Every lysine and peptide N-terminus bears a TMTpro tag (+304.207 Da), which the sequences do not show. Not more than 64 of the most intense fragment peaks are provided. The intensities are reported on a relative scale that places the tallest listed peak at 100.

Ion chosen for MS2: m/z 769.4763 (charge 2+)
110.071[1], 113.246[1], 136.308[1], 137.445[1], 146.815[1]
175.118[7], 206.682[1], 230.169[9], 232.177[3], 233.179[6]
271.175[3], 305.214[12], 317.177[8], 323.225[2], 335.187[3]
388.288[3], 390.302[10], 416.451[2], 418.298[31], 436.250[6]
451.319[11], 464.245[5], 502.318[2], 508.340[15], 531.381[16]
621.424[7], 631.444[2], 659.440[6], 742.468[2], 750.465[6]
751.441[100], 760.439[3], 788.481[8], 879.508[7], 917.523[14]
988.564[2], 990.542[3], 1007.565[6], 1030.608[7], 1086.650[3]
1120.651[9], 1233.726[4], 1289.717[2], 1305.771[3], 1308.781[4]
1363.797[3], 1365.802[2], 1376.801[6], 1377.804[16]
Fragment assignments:
y1 +K: 451.319
y2 +G: 508.340
y3 +L: 621.424
y4 +E: 750.465
y5 +E: 879.508
y6 +Q: 1007.565
y7 +I: 1120.651
b1 +L: 418.298
b2 +I: 531.381
b3 +Q: 659.440
b4 +E: 788.481
b5 +E: 917.523
b6 +L: 1030.608
y6-NH3: 990.542
a1: 390.302
a3: 631.444
tag ion: 305.214
Candidate peptides:
* LIQEELGK, almost certain
Mods: only the fixed ones
Elemental formula: C57[13C]14H122N12[15N]4O20
Theoretical neutral mass: 1536.9372 Da
Share of listed intensity explained: 44%
Backbone bonds with an ion: 7 of 7
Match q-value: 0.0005
Protein match: Collagen, type XXII, alpha 1 (Col22a1, E9Q7P1)
Position in protein: 1454-1461
Stretches of unproven order: none

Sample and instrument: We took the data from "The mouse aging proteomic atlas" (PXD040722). The sample under study is from Mus musculus. Conditions of this sample: strain: C57BL/6J; genotype: wild type; mixed in run: ages 6, 15, 24 and 30 months. The protease here was trypsin. Analysis was carried out on Orbitrap Fusion Lumos.